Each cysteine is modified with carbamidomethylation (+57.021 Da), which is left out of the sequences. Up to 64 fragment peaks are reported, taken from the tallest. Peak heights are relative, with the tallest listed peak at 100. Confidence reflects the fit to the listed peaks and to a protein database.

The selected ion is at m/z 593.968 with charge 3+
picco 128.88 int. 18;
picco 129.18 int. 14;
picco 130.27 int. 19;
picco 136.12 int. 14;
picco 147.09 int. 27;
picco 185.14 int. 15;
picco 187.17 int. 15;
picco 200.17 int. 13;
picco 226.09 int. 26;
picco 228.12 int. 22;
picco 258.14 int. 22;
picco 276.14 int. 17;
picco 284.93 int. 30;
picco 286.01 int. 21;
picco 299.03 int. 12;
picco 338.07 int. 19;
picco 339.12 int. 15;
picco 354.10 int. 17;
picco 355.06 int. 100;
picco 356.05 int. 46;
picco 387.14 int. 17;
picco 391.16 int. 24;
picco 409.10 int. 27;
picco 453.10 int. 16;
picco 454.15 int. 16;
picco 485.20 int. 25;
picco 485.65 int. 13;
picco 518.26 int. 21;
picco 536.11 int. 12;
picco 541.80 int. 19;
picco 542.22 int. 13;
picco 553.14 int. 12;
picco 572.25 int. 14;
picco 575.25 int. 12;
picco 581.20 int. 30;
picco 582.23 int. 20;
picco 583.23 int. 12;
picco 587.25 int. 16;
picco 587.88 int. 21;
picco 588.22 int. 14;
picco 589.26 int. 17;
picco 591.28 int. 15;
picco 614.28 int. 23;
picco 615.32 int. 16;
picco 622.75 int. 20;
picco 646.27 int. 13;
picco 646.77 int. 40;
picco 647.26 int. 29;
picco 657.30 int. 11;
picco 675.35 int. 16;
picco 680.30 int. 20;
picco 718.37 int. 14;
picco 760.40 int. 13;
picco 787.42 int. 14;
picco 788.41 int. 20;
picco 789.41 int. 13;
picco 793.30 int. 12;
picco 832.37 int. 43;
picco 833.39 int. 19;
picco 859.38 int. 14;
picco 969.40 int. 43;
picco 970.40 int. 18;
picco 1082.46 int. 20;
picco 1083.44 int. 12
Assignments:
m/z 147.09: y1 +K
m/z 276.14: y2 +E
m/z 518.26: y4 +LE
m/z 589.26: y5 +A
m/z 718.37: y6 +E
m/z 832.37: y7 +N
m/z 969.40: y8 +H
m/z 485.20: y8^2
m/z 1082.46: y9 +I
m/z 541.80: y9^2
m/z 591.28: y10^2 +V
m/z 258.14: y2-H2O
m/z 387.14: y3-H2O
m/z 572.25: y5-NH3
m/z 226.09: b2-NH3
m/z 354.10: b3-H2O
m/z 355.06: b3-NH3
m/z 581.20: b5-H2O
m/z 680.30: b6-H2O
m/z 622.75: b11-H2O^2
m/z 646.77: y11-H2O^2 or y11-NH3^2
m/z 833.39: y7 13C
m/z 970.40: y8 13C
m/z 1083.44: y9 13C
Leading candidate: QNEVQVIHNEALEEK 99%
Elemental formula: C75H122N22O28 | Calculated monoisotopic mass: 1778.8799 Da | Share of listed intensity explained: 47% | Bond coverage: 9 of 14 | From protein: Uncharacterized protein (Tery_2326, Q112M6) | Precursor neutral mass: 1778.882 Da

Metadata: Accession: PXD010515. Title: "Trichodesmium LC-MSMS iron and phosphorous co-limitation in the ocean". Taxonomy: Trichodesmium erythraeum IMS101. Sample conditions: strain: IMS101. Digestion protease: trypsin. MS used: Orbitrap Fusion. Fragment tolerance: 0.5 m/z.